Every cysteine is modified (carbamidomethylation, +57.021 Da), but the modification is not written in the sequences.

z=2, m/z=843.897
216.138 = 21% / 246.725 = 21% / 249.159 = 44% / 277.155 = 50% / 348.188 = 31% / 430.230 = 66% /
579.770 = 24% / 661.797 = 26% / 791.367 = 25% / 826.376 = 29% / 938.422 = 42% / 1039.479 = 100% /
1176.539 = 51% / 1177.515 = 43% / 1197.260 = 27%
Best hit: LYAYHTFNGSEQTR [0.90]
Modifications: none
Chemical formula: C75H107N21O24
Theoretical neutral mass: 1685.7798 Da
Backbone bonds with an ion: 6 of 13
Identified fragments: 1039.479 (y9), 1176.539 (y10), 277.155 (b2), 249.159 (a2), 938.422 (y8), 348.188 (b3), 661.797 (y11-17^2+), 791.367 (y7), 579.770 (y10-18^2+)

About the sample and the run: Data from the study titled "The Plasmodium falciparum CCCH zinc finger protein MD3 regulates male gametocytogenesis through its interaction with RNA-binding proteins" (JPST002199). Conditions of this sample: organism: Plasmodium falciparum. Digest: trypsin. Tandem mass spectra were obtained by HCD.